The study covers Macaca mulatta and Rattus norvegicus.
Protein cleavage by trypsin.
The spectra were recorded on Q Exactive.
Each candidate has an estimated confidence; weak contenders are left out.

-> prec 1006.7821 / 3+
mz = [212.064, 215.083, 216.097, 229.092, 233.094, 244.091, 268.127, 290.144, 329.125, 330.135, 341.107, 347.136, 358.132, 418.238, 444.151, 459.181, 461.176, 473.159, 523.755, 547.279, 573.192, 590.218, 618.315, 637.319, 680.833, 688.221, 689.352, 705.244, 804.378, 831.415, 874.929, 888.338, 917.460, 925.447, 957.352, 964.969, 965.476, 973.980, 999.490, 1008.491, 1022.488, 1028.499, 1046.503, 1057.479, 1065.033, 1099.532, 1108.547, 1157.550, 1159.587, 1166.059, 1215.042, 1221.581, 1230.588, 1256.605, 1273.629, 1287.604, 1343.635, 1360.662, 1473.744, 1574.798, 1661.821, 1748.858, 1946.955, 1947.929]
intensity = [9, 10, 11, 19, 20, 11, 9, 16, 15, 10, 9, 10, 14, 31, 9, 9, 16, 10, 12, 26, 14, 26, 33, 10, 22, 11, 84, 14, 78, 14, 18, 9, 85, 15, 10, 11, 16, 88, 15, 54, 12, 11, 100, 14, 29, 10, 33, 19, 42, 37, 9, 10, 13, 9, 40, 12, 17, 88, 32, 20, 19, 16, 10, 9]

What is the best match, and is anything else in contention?
MTNNEDSLS[Phospho]PTSSTLSNLELDAAEKDR
Reliability: secure, 99%

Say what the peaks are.
215.083 -> b2-H2O, 216.097 -> internal TN, 229.092 -> internal NN, 233.094 -> b2, 244.091 -> internal NE, 290.144 -> y2, 329.125 -> b3-H2O, 330.135 -> internal TNN, 347.136 -> b3, 358.132 -> internal NNE, 418.238 -> y3, 444.151 -> b4-NH3, 459.181 -> internal TNNE, 461.176 -> b4, 473.159 -> internal NNED, 523.755 -> y9 2+, 547.279 -> y4, 573.192 -> b5-NH3, 590.218 -> b5, 618.315 -> y5, 637.319 -> y11 2+, 680.833 -> y12 2+, 688.221 -> b6-NH3, 689.352 -> y6, 705.244 -> b6, 804.378 -> y7, 831.415 -> y15 2+, 874.929 -> y16 2+, 888.338 -> b8-NH3, 917.460 -> y8, 925.447 -> y17 2+, 964.969 -> y18-H2O 2+, 965.476 -> y18-H2O 2+ iso1, 973.980 -> y18 2+, 1008.491 -> y19-H3PO4 2+, 1028.499 -> y9-H2O, 1046.503 -> y9, 1057.479 -> y19 2+, 1065.033 -> y20-H3PO4 2+, 1108.547 -> y21-H3PO4 2+, 1159.587 -> y10, 1166.059 -> y22-H3PO4 2+, 1215.042 -> y22 2+, 1230.588 -> y23-H3PO4 2+, 1256.605 -> y11-NH3, 1273.629 -> y11, 1287.604 -> y24-H3PO4 2+, 1343.635 -> y12-NH3, 1360.662 -> y12, 1473.744 -> y13, 1574.798 -> y14, 1661.821 -> y15, 1748.858 -> y16, 1946.955 -> y18

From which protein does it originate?
Myocardin related transcription factor B (MRTFB, F7H4J7, Macaca mulatta), residues 582 to 608 (shared; other genes: 1).

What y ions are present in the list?
y2, y3, y4, y5, y6, y7, y8, y9, y10, y11, y12, y13, y14, y15, y16, y17, y18, y19 and y22.

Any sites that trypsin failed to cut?
1, namely after K25.

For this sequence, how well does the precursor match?
The mass error is +2.4 ppm, as the calculated m/z is 1006.7797.